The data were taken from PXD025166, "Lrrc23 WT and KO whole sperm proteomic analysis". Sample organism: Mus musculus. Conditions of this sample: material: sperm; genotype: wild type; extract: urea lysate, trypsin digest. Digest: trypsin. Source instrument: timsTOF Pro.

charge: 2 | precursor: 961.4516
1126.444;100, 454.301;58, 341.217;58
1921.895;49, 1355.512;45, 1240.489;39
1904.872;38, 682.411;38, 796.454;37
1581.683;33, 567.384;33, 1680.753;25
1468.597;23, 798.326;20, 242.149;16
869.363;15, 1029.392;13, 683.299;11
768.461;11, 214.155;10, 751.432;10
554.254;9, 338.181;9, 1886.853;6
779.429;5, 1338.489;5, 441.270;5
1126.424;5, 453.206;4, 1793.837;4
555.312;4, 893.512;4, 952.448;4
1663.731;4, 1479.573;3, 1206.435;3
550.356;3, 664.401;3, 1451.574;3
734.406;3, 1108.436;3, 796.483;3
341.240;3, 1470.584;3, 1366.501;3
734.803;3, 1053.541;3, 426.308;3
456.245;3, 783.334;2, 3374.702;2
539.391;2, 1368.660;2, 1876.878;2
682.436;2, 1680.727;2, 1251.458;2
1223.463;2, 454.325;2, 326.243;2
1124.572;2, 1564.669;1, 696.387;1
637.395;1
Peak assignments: a2+ (214.155); b2+ (242.149); internal-LVL (326.243); y2+ (338.181); b3+ (341.217); a4+ (426.308); internal-VLLD (441.270); y3+ (453.206); b4+ (454.301); internal-LLDN (456.245); a5+ (539.391); y4+ (554.254); b5+ (567.384); b6-H2O+ (664.401); b6+ (682.411); y5+ (683.299); y12++ (734.803); a7+ (768.461); b7-NH3+ (779.429); b7+ (796.454); y6+ (798.326); y7+ (869.363); b8+ (893.512); p-H2O++ (952.448); y8+ (1029.392); b9+ (1053.541); y9-H2O+ (1108.436); b10+ (1124.572); y9+ (1126.444); y10-NH3+ (1223.463); y10+ (1240.489); y11-NH3+ (1338.489); y11+ (1355.512); y12-NH3+ (1451.574); y12+ (1468.597); y13-NH3+ (1564.669); y13+ (1581.683); y14-NH3+ (1663.731); y14+ (1680.753); y15+ (1793.837); p+ (1921.895)
Likeliest peptide: (cam)-ALVLLDNPC(cam)ADETDYR
Certainty: probable
Molecular formula: C81H128N22O30S | Theoretical neutral mass: 1920.8887 Da | Intensity explained: 87% | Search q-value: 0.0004 | Taxon: Mus musculus | Neutral mass: 1920.889 Da | Stretches of unproven order: Y15-R16